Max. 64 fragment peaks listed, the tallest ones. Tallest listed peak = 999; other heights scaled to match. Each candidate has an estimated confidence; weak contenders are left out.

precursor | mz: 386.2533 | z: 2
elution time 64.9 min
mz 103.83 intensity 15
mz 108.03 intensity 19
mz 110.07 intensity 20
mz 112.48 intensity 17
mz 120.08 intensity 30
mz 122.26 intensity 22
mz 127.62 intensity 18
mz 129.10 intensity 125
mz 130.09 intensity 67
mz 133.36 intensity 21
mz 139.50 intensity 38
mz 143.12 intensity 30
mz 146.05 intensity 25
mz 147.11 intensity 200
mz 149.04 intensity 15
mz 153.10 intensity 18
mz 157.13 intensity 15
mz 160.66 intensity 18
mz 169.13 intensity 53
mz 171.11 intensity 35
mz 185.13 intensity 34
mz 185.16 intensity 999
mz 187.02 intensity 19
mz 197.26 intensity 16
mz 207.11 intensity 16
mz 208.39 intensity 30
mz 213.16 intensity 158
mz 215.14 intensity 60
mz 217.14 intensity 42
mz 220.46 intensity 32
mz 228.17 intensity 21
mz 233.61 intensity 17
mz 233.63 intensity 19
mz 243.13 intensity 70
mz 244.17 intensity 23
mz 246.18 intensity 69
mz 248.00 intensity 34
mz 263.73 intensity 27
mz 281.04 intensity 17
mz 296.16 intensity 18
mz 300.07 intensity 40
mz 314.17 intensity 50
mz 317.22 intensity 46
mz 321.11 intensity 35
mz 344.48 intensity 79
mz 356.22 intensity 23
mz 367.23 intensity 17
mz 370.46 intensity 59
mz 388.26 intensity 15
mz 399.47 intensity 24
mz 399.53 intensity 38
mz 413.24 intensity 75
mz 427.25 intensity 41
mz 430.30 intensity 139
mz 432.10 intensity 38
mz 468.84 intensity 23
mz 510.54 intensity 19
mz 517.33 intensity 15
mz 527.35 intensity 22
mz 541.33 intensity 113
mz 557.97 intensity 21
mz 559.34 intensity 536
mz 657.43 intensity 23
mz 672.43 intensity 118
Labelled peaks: 147.11 [y1]; 246.18 [y2]; 317.22 [y3]; 430.30 [y4]; 559.34 [y5]; 672.43 [y6]; 213.16 [b2]; 129.10 [y1-18]; 130.09 [y1-17]; 228.17 [y2-18]; 541.33 [y5-18]; 185.16 [a2]; 143.12 [int. AV-28]; 157.13 [int. IA-28]; 171.11 [int. AV]; 185.13 [int. IA]; 215.14 [int. IE-28]; 243.13 [int. IE]; 296.16 [int. EIA-18]; 314.17 [int. EIA]; 356.22 [int. IEI]; 413.24 [int. EIAV]; 427.25 [int. IEIA]
Candidates:
1. VIEIAVK	high
Modifications: none
Residues the ladder does not order: none

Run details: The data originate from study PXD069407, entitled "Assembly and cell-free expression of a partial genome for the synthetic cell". Conditions of this sample: material: cell-free expression reaction (PURE system); time: 16 h at 37 °C; extract: tryptic digest. The proteins had been digested by trypsin. Acquisition instrument: Q Exactive.